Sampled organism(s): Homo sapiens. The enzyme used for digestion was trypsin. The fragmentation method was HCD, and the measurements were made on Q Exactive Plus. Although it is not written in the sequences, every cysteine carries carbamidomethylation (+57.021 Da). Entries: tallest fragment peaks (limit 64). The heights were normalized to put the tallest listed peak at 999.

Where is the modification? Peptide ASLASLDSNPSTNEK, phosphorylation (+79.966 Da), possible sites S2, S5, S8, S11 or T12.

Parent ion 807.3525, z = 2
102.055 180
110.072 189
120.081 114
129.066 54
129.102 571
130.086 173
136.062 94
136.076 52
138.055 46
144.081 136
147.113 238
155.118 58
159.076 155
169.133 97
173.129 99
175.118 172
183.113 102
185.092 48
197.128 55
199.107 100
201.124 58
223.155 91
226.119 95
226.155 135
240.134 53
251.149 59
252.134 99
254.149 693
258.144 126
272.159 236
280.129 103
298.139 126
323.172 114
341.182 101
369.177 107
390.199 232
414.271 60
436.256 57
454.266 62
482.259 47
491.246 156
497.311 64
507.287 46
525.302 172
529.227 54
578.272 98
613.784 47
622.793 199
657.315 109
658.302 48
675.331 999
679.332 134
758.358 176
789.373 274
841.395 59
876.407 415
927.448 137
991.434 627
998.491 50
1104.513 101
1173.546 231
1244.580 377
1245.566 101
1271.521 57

The position is S5, as in ASLAS(ph)LDSNPSTNEK. Checked against b2 at 159.076, b3 at 272.159 and y11 at 1271.521: S5 fits, no fit for S2. Modification at S5 explains y8 at 876.407, y9 at 991.434 and y10 at 1104.513; modification at S8 does not. It is S5, and not S11, that fits y6 at 675.331, y8 at 876.407 and y9 at 991.434.

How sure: 0.90
Assigned peaks: 675.331 [y6], 254.149 [b3-H2O], 991.434 [y9], 129.102 [y1-H2O], 876.407 [y8], 1244.580 [y12-H3PO4], 789.373 [y7], 147.113 [y1], 272.159 [b3], 390.199 [y3], 1173.546 [y11-H3PO4], 622.793 [y12-H3PO4++], 102.055 [immonium E], 130.086 [y1-NH3], 525.302 [b6-H3PO4], 491.246 [y4], 159.076 [b2], 679.332 [y13-H3PO4++], 258.144 [y2-H2O], 657.315 [y6-H2O], 183.113 [internal SL-H2O], 1104.513 [y10], 173.129 [internal SL-CO], 578.272 [y5], 201.124 [internal SL], 1271.521 [y11], 529.227 [internal PSTNE], 185.092 [internal PS], 658.302 [y6-NH3]